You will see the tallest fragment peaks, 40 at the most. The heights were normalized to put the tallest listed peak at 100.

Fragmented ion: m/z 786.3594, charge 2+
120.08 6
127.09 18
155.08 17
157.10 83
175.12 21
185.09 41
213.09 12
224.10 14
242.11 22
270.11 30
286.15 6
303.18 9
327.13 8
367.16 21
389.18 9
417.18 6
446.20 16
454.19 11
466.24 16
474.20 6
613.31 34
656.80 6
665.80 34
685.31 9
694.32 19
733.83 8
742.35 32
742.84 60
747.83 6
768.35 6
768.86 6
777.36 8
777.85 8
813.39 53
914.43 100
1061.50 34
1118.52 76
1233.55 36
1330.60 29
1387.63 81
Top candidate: SPGPDGFTAEFYQR (almost certain, 99%)
Elemental formula: C71H98N18O23
Theoretical neutral mass: 1570.7052 Da
Explained intensity: 95%
Cleavages seen: 13 of 13
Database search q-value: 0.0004
Protein match: LINE-1 retrotransposable element ORF2 protein (O00370)
Organism: Homo sapiens
Precursor neutral mass: 1570.704 Da
Matched peaks: imm(F) 120.08 | internal-PG-28 127.09 | internal-PG 155.08 | a2 157.10 | y1 175.12 | b2 185.09 | internal-PD 213.09 | b3-18 224.10 | b3 242.11 | internal-GPD 270.11 | y2-17 286.15 | y2 303.18 | internal-GPDG 327.13 | internal-PGPD 367.16 | internal-PDGF 417.18 | b5 454.19 | y3 466.24 | y4 613.31 | y11-18^2 656.80 | y11^2 665.80 | y12-18^2 685.31 | y12^2 694.32 | y13-18^2 733.83 | y5 742.35 | y13^2 742.84 | precursor-18^2 777.36 | precursor-17^2 777.85 | y6 813.39 | y7 914.43 | y8 1061.50 | y9 1118.52 | y10 1233.55 | y11 1330.60 | y12 1387.63

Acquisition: The sample is from Homo sapiens. Recombinant full-length ORF2p (expressed in Sf9 insect cells) cross-linked with BS3, digested, analysed by LC-MS/MS on an Orbitrap Exploris 480 for cross-link identification. Recorded for this sample: material: purified full-length ORF2p protein; treatment: BS3 cross-linker. Cleavage enzyme: trypsin. Spectra were recorded on Orbitrap Exploris 480 using HCD fragmentation.